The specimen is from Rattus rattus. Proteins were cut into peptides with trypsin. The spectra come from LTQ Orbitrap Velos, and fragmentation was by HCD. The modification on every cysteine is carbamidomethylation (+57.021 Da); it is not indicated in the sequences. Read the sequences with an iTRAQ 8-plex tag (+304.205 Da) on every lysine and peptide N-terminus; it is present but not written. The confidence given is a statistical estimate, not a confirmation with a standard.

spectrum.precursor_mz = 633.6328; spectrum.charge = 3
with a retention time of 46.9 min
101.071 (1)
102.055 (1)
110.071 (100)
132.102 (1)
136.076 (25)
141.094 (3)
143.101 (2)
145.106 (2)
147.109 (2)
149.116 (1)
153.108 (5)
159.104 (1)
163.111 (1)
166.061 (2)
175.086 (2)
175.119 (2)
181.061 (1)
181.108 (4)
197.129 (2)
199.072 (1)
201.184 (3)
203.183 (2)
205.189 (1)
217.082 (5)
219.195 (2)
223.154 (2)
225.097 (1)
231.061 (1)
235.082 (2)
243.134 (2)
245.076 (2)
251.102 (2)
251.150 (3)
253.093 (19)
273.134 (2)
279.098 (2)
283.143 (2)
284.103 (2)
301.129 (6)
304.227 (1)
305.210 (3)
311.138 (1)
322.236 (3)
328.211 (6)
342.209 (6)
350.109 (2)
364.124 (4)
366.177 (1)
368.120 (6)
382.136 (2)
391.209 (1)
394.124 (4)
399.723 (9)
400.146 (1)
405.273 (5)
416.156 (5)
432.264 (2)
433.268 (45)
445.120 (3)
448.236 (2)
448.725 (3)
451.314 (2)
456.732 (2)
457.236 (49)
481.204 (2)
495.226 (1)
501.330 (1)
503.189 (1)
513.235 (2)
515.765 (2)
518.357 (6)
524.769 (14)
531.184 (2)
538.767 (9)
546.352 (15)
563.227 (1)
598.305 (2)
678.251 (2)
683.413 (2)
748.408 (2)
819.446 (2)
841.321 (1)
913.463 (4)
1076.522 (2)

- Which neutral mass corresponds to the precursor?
  With 1.00728 as the proton mass, (m/z − 1.00728) × 3 = 1897.877 Da.

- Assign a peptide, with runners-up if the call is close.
  QLHDDYFYHDEL, confident, 99%

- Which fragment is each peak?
  101.071 immonium Q; 102.055 immonium E; 110.071 immonium H; 132.102 y1; 136.076 immonium Y; 217.082 internal-DE-28; 223.154 internal-LH-28; 225.097 internal-HD-28; 231.061 internal-DD; 243.134 y2-18; 245.076 internal-DE; 251.102 internal-DY-28; 251.150 internal-LH; 253.093 internal-HD; 273.134 internal-YH-28; 279.098 internal-DY; 283.143 internal-YF-28; 301.129 internal-YH; 305.210 intact tag; 311.138 internal-YF; 342.209 b3^2; 364.124 internal-HDE-18; 366.177 internal-LHD; 368.120 internal-HDD; 382.136 internal-HDE; 391.209 b4-17^2; 394.124 internal-DDY; 399.723 b4^2; 405.273 a1; 416.156 internal-YHD; 433.268 b1; 448.236 b5-18^2; 448.725 b5-17^2; 457.236 b5^2; 481.204 internal-LHDD; 495.226 y4-18; 513.235 y4; 518.357 a2; 531.184 internal-HDDY; 538.767 b6^2; 546.352 b2; 563.227 internal-FYHD; 683.413 b3; 913.463 b5; 1076.522 b6

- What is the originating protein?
  Reticulocalbin-2 (Rcn2, Q62703, Rattus norvegicus), residues 309 to 320.

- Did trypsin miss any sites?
  The peptide contains none.

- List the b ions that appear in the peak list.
  b1, b2, b3, b4, b5 and b6.